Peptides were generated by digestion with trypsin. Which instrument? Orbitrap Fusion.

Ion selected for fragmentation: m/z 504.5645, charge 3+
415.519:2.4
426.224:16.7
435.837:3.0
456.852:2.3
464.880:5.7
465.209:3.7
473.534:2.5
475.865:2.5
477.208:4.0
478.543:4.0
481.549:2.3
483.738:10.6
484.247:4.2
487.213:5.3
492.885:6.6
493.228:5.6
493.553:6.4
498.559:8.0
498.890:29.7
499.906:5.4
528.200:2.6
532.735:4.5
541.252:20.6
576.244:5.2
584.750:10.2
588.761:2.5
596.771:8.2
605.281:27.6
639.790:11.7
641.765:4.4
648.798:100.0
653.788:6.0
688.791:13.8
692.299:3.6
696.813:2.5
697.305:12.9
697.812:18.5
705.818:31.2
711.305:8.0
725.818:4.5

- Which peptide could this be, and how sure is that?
  TNSQDDNRYDRK
Match probability: 0.99

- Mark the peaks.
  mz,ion
426.22,y6++
483.74,y7++
498.56,p-H2O+++
498.89,p-NH3+++
528.20,b5-H2O
532.74,y8-NH3++
541.25,y8++
596.77,y9-NH3++
605.28,y9++
639.79,y10-H2O++
648.80,y10++
696.81,y11-H2O++
697.31,y11-NH3++
697.81,y11-NH3++ 13C
705.82,y11++

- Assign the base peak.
  The signal at m/z 648.798 is annotated y10++: the last 10 residues (SQDDNRYDRK), charge 2+.

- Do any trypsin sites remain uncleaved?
  The peptide has 2, after R8 and R11.

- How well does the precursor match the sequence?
  Compared with the calculated m/z (504.5660), the error amounts to -2.9 ppm.